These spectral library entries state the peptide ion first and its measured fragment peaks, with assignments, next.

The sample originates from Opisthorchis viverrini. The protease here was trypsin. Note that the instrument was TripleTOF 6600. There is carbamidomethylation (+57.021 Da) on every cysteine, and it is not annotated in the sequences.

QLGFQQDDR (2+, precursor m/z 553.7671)
<peaks>
(110.073 m/z, 5.0)
(120.081 m/z, 13.9) "imm F"
(175.119 m/z, 8.9) "y1"
(197.129 m/z, 12.0)
(214.154 m/z, 12.6) "a2"
(224.143 m/z, 6.3) "b2-H2O"
(225.127 m/z, 6.7) "b2-NH3"
(242.153 m/z, 7.6) "b2"
(290.136 m/z, 5.4)
(290.154 m/z, 11.3)
(376.185 m/z, 5.4)
(405.170 m/z, 10.1) "y3"
(429.216 m/z, 10.1) "b4-NH3"
(433.188 m/z, 7.6) "y7 2+"
(519.261 m/z, 17.6)
(533.219 m/z, 20.1)
(533.241 m/z, 11.3) "y4"
(533.279 m/z, 7.6)
(544.814 m/z, 6.3)
(545.236 m/z, 11.3)
(615.788 m/z, 6.3)
(624.295 m/z, 6.3)
(644.275 m/z, 17.4) "y5-NH3"
(652.285 m/z, 7.9)
(657.302 m/z, 6.7)
(661.291 m/z, 26.8) "y5"
(661.303 m/z, 5.2)
(668.295 m/z, 9.2)
(700.404 m/z, 6.6)
(787.408 m/z, 6.3)
(787.431 m/z, 8.8)
(794.401 m/z, 9.2)
(799.367 m/z, 12.6) "b7-H2O"
(865.357 m/z, 23.8)
(865.394 m/z, 30.1) "y7"
(865.435 m/z, 8.8)
(888.476 m/z, 17.6)
(1007.482 m/z, 7.6)
(1088.516 m/z, 100.0)
(1106.495 m/z, 29.7)
</peaks>
Confidence: firm